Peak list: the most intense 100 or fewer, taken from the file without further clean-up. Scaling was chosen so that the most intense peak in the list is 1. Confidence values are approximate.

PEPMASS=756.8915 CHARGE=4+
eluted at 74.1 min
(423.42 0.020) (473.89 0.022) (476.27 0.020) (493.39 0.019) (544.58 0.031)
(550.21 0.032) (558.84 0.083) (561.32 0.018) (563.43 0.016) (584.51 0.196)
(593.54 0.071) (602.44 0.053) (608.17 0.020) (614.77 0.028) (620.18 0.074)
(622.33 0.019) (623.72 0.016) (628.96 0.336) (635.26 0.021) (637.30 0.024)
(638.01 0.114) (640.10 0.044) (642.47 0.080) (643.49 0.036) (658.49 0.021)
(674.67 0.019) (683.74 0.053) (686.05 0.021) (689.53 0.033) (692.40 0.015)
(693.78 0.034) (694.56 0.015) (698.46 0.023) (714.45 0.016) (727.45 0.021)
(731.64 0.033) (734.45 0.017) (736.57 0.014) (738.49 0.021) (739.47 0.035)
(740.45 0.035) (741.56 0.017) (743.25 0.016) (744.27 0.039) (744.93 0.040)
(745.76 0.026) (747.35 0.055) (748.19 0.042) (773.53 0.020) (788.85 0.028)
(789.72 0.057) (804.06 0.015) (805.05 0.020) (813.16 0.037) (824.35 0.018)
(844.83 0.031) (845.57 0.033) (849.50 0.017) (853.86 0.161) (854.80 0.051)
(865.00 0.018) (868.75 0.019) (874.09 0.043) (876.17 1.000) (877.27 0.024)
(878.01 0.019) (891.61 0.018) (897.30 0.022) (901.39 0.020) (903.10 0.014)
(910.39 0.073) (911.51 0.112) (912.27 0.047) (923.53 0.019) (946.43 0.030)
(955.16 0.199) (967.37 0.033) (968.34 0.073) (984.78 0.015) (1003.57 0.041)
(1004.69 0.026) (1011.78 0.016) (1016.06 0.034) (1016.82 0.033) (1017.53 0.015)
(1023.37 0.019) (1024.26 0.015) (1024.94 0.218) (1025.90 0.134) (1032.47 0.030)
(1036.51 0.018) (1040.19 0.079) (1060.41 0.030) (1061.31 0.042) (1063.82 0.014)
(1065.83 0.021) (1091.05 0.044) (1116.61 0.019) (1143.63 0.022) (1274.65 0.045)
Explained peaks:
y7: 747.35
y16 2+: 876.17
y17 2+ +A: 911.51
y18 2+ +S: 955.16
y20 2+ +GI: 1040.19
b6: 698.46
b7 +F: 845.57
b8 +T: 946.43
b9 +G: 1003.57
b10 2+ +I: 558.84
b12 +SA: 1274.65
b12 2+: 638.01
b16 2+: 874.09
b12-H2O 2+: 628.96
b5 or y16 3+: 584.51
b9 M+1: 1004.69
Peptide call: RGEIQNFTGISAPFEVPEHPALALDTSK (confidence 99%)
Mass error: +0.5 ppm; Bond coverage: 9 of 27; Protein: Adenylyl-sulfate kinase (cysC, A0A174PUL1); Location: 153-180; Observed mass: 3023.537 Da; Order not shown by the fragments: R1-N6, P13-V16, P17-A21, L22-K28

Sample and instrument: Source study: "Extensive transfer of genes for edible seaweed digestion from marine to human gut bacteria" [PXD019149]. The biological material was derived from Bacteroides thetaiotaomicron. Sample details: strain: 3731. Enzymatic digestion was performed using trypsin. Instrument: LTQ Orbitrap Classic; fragmentation: CID. Fragments were measured at unit resolution, so match them within 0.5 m/z.